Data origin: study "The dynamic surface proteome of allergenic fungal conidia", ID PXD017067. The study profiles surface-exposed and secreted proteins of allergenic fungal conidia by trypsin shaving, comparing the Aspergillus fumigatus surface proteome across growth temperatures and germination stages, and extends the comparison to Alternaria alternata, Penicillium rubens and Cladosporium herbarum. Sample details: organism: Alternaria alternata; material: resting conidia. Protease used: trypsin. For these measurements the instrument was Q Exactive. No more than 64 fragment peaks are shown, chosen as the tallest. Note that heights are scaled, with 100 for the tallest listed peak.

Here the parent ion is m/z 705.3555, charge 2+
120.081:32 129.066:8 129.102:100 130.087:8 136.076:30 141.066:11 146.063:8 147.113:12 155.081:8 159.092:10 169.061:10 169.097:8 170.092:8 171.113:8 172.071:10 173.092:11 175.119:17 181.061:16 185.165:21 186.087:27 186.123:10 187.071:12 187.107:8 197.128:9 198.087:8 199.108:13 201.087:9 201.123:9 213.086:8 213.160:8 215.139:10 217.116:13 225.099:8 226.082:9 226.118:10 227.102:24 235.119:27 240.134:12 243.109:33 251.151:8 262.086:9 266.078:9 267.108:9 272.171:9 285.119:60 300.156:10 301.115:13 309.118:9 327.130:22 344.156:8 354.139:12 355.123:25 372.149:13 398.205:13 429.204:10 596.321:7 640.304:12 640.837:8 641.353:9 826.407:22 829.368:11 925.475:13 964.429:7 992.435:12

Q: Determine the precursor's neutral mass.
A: The neutral mass is 1408.696 Da, from (m/z − 1.00728) × 2.

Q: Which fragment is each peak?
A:
| m/z | ion |
|---|---|
| 285.119 | y2 |
| 243.109 | b3 |
| 186.087 | b2 |
| 355.123 | b4-NH3 |
| 826.407 | y7 |
| 925.475 | y8 |
| 301.115 | internal NGE |
| 372.149 | b4 |
| 398.205 | y3 |
| 640.304 | y5 |
| 354.139 | b4-H2O |
| 300.156 | internal GEI |
| 169.061 | b2-NH3 |
| 226.082 | b3-NH3 |
| 267.108 | y2-H2O |
| 225.099 | b3-H2O |
| 344.156 | a4 |

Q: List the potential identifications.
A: ANGEIVSVNQIHE, very strong, 99%